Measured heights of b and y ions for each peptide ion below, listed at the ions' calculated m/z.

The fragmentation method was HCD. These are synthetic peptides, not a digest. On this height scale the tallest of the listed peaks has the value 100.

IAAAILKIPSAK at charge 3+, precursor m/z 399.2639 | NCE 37
147.113, int 23 <y1>
185.128, int 15 <b2>
218.150, int 14 <y2>
256.166, int 14 <b3>
305.182, int 12 <y3>
327.203, int 12 <b4>
378.753, int 3 <y7^2+>
402.235, int 100 <y4>
440.287, int 2 <b5>
470.813, int 3 <y9^2+>
515.319, int 15 <y5>
643.414, int 12 <y6>
681.466, int 2 <b7>
756.498, int 14 <y7>
794.550, int 1 <b8>
869.582, int 3 <y8>

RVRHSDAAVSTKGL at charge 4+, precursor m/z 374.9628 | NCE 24
132.102, int 1 <y1>
159.113, int 1 <y3^2+>
189.123, int 1 <y2>
251.137, int 2 <b6^3+>
253.153, int 3 <y5^2+>
274.816, int 2 <b7^3+>
298.495, int 1 <b8^3+>
302.687, int 1 <y6^2+>
317.218, int 8 <y3>
360.528, int 1 <b10^3+>
376.202, int 20 <b6^2+>
411.720, int 32 <b7^2+>
412.278, int 1 <b3>
418.266, int 7 <y4>
447.239, int 100 <b8^2+>
455.916, int 1 <b13^3+>
496.773, int 11 <b9^2+>
505.298, int 30 <y5>
540.289, int 1 <b10^2+>
604.366, int 3 <y6>

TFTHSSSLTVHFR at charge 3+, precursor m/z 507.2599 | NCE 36
175.119, int 29 <y1>
230.127, int 46 <y3^2+>
249.123, int 19 <b2>
279.661, int 9 <y4^2+>
287.635, int 1 <b5^2+>
322.187, int 41 <y2>
330.185, int 8 <y5^2+>
350.171, int 3 <b3>
386.727, int 2 <y6^2+>
430.243, int 2 <y7^2+>
459.246, int 100 <y3>
473.759, int 2 <y8^2+>
487.230, int 7 <b4>
517.275, int 5 <y9^2+>
558.315, int 53 <y4>
574.262, int 8 <b5>
585.804, int 11 <y10^2+>
636.328, int 3 <y11^2+>
659.362, int 64 <y5>
661.294, int 4 <b6>
748.326, int 11 <b7>
772.446, int 10 <y6>
859.478, int 12 <y7>
861.410, int 4 <b8>
946.510, int 19 <y8>
962.458, int 1 <b9>
1033.542, int 40 <y9>
1170.601, int 1 <y10>

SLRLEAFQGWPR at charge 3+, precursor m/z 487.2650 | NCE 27
136.589, int 1 <y2^2+>
175.119, int 4 <y1>
201.123, int 2 <b2>
229.629, int 1 <y3^2+>
258.140, int 1 <y4^2+>
272.172, int 22 <y2>
300.179, int 2 <b5^2+>
322.169, int 4 <y5^2+>
335.698, int 6 <b6^2+>
357.224, int 2 <b3>
409.232, int 5 <b7^2+>
458.251, int 10 <y3>
470.309, int 1 <b4>
473.261, int 2 <b8^2+>
501.772, int 2 <b9^2+>
515.273, int 100 <y4>
594.812, int 1 <b10^2+>
599.351, int 19 <b5>
630.336, int 4 <y10^2+>
643.331, int 39 <y5>
643.338, int 39 <b11^2+>
670.388, int 76 <b6>
686.878, int 1 <y11^2+>
790.399, int 4 <y6>
817.457, int 37 <b7>
861.437, int 1 <y7>
945.515, int 3 <b8>
1002.537, int 5 <b9>

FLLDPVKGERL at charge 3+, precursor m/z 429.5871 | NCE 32
132.102, int 1 <y1>
261.160, int 10 <b2>
288.203, int 3 <y2>
301.685, int 6 <y5^2+>
351.219, int 4 <y6^2+>
374.244, int 1 <b3>
399.745, int 100 <y7^2+>
417.246, int 1 <y3>
457.259, int 27 <y8^2+>
474.267, int 29 <y4>
489.271, int 5 <b4>
513.801, int 29 <y9^2+>
570.343, int 19 <y10^2+>
586.324, int 1 <b5>
602.362, int 50 <y5>
685.392, int 3 <b6>
701.430, int 15 <y6>
798.483, int 33 <y7>
913.510, int 9 <y8>
1026.594, int 1 <y9>

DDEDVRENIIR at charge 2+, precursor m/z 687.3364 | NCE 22
175.119, int 19 <y1>
400.741, int 3 <y6^2+>
450.275, int 100 <y7^2+>
475.131, int 3 <b4>
507.788, int 13 <y8^2+>
515.330, int 5 <y4>
543.739, int 2 <b9^2+>
572.309, int 99 <y9^2+>
629.823, int 66 <y10^2+>
644.373, int 2 <y5>
730.300, int 2 <b6>
859.343, int 3 <b7>
973.386, int 1 <b8>
1086.470, int 4 <b9>
1199.554, int 12 <b10>